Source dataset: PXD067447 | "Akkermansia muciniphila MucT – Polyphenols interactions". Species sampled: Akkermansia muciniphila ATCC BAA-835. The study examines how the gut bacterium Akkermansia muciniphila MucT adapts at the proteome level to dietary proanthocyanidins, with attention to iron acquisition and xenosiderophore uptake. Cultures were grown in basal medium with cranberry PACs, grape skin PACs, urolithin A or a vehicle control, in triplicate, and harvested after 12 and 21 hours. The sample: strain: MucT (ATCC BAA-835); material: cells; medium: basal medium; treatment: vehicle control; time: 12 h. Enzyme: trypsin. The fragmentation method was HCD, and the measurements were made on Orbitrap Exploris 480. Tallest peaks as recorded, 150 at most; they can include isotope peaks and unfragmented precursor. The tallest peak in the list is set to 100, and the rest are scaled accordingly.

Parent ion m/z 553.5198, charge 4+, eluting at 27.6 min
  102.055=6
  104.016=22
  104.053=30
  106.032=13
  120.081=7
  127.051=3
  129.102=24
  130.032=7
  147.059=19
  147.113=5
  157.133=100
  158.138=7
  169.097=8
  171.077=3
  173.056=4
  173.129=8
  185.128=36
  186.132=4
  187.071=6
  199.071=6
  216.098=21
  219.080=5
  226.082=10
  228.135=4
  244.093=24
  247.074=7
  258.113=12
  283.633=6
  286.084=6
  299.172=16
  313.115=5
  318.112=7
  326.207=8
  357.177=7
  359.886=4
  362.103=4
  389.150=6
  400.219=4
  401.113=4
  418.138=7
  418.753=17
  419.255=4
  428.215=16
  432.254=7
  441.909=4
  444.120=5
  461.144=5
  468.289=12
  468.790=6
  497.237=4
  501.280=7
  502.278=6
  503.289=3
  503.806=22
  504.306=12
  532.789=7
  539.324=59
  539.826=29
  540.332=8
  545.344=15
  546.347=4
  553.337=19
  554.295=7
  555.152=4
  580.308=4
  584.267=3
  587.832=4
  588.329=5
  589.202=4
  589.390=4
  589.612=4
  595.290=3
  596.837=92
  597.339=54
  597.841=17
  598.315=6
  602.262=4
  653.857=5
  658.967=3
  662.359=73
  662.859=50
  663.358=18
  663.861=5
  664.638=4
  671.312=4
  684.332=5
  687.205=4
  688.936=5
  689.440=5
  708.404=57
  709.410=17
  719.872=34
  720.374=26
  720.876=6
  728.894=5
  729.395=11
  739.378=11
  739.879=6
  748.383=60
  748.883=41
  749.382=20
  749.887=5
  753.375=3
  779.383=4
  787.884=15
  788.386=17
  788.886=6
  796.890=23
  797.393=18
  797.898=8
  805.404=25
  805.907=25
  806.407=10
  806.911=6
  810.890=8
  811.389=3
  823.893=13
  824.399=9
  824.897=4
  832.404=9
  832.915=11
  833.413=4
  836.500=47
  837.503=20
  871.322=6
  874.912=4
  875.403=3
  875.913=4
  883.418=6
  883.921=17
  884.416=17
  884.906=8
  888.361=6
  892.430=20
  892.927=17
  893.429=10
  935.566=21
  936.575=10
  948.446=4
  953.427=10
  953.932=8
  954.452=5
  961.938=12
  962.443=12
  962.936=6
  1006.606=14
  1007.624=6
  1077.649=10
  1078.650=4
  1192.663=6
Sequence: ALNEC[Propionamide]NGDMDAAVKYLREK
Reliability: highly likely
Formula: C92H151N27O32S2; Calculated mass: 2210.0460 Da; Precursor mass error: +1.9 ppm; Bonds covered: 16 of 18; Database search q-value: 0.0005; Neutral mass: 2210.050 Da; Residues whose order the peaks leave open: A1-L2, R17-E18
Assignments:
ion	m/z
y1	147.113
y3	432.254
y4	545.344
y5	708.404
y6	836.500
y6++	418.753
y7	935.566
y7++	468.289
y8	1006.606
y8++	503.806
y9	1077.649
y9++	539.324
y9+++	359.886
y10	1192.663
y10++	596.837
y11++	662.359
y11+++	441.909
y12++	719.872
y13++	748.383
y14++	805.404
y15++	892.430
y15+++	595.290
b2	185.128
b3	299.172
b4	428.215
b5	602.262
b8	888.361
y1-H2O	129.102
y10-H2O++	587.832
y10-NH3++	588.329
y13-H2O++	739.378
y14-NH3++	796.890
y15-H2O++	883.418
y15-NH3++	883.921
y16-NH3++	948.446
b8-NH3	871.322
a2	157.133
a4	400.219
int(GD)	173.056
int(DA)	187.071
int(NE-CO)	216.098
int(DM-CO)	219.080
int(NE-H2O)	226.082
int(LN)	228.135
int(NE)	244.093
int(DM)	247.074
int(MDA)	318.112
int(LNE)	357.177
int(DMD)	362.103
int(MDAA)	389.150
int(NEC[Propionamide])	418.138
int(C[Propionamide]NGD)	461.144
Imm-E	102.055
Imm-M	104.053
a2 isotope	158.138
b2 isotope	186.132
y6++ isotope	419.255
y7++ isotope	468.790
y8++ isotope	504.306
y9++ isotope	539.826
y9++ 2nd isotope	540.332
y4 isotope	546.347
y10++ isotope	597.339
y10++ 2nd isotope	597.841
y11++ isotope	662.859
y11++ 2nd isotope	663.358
y11++ 3rd isotope	663.861
y5 isotope	709.410
y12++ isotope	720.374
y12++ 2nd isotope	720.876
y13-H2O++ isotope	739.879
y13++ isotope	748.883
y13++ 2nd isotope	749.382
y13++ 3rd isotope	749.887
y14-NH3++ isotope	797.393
y14-NH3++ 2nd isotope	797.898
y14++ isotope	805.907
y14++ 2nd isotope	806.407
y14++ 3rd isotope	806.911
y6 isotope	837.503
y15-NH3++ isotope	884.416
y15++ isotope	892.927
y15++ 2nd isotope	893.429
y7 isotope	936.575
y9 isotope	1078.650